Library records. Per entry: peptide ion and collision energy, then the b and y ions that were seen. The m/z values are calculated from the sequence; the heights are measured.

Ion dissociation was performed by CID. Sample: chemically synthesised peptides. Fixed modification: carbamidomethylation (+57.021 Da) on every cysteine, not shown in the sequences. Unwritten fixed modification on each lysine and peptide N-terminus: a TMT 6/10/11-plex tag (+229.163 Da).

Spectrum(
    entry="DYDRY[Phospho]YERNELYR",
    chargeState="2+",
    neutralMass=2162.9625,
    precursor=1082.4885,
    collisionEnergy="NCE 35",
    mz=np.array([338.18,345.20,451.27,571.78,580.31,593.24,623.29,693.30,694.35,771.35,779.39,792.84,828.86,850.45,910.39,913.90,995.43,1022.42,1142.56,1185.48,1314.52,1385.59,1470.63,1541.69,1584.67,1713.71,1819.78,1989.86]),
    intensity=np.array([0.020,0.070,0.040,0.020,0.030,0.030,0.390,0.050,0.070,0.260,0.030,0.050,0.040,0.120,1.000,0.050,0.390,0.130,0.020,0.040,0.100,0.040,0.020,0.090,0.010,0.030,0.040,0.050]),
    assignment=["y2","b1","y3","y8^2","y4","b6^2","b3","y9^2","y5","y10^2","b4","b9^2","y11^2","y6","y12^2","b11^2","b12^2","b5","y8","b6","b7","y9","b8","y10","b9","b10","y12","b12"]
)

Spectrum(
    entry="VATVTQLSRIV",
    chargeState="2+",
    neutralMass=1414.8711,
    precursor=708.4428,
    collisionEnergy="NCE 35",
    mz=np.array([231.17,329.24,387.27,400.28,458.28,474.30,501.32,508.81,544.33,587.39,593.36,600.39,649.90,701.44,715.45,816.49,829.50,915.56,942.58,1016.61,1029.61,1087.65,1185.72]),
    intensity=np.array([0.030,0.220,0.020,0.130,0.040,0.060,0.180,0.010,0.050,0.090,1.000,0.270,0.510,0.040,0.020,0.240,0.210,0.140,0.140,0.250,0.060,0.610,0.020]),
    assignment=["y2","b1","y3","b2","y8^2","y4","b3","y9^2","y10^2","y5","b9^2","b4","b10^2","b5","y6","y7","b6","y8","b7","y9","b8","y10","b9"]
)

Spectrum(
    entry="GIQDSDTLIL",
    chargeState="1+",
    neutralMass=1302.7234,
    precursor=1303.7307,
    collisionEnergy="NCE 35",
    mz=np.array([400.28,528.33,643.36,730.39,845.42,946.47,1059.55,1172.64]),
    intensity=np.array([0.020,0.040,0.290,0.040,0.450,0.200,0.650,1.000]),
    assignment=["b2","b3","b4","b5","b6","b7","b8","b9"]
)